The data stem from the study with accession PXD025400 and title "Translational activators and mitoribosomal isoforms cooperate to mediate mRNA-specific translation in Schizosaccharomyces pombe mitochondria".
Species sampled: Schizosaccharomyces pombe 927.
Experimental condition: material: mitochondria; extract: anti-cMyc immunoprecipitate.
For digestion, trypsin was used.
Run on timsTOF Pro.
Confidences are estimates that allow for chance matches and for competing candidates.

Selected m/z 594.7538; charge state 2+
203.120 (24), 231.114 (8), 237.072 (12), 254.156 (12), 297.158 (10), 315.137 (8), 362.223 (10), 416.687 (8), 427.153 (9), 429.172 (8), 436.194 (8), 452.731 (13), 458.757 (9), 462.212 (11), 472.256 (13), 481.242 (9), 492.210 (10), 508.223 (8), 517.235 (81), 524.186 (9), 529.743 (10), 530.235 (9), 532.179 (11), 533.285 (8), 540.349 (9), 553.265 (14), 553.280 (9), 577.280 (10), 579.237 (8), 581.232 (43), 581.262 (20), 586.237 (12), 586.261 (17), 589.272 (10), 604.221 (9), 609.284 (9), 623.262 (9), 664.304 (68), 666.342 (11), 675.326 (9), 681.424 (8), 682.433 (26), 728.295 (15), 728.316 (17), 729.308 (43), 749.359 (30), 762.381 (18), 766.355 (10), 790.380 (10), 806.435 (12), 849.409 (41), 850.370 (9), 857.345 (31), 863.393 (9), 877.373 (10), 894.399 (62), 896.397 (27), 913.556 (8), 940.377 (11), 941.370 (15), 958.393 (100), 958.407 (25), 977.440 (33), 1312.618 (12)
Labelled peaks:
ion	m/z
y5	581.232
y6	728.295
y7	857.345
y7++	429.172
y8	958.393
b2	231.114
y5-CH4SO	517.235
y6-CH4SO	664.304
y8-H2O	940.377
y8-NH3	941.370
a2	203.120
precursor-NH3++	586.237
Candidate peptides:
1. MVTEFGM(ox)SDR (confidence 90%)
Calculated mass: 1187.4951 Da; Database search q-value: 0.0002; From protein: ATP-dependent zinc metalloprotease YME1 homolog (SPCC965.04c, O59824); Residues: 619-628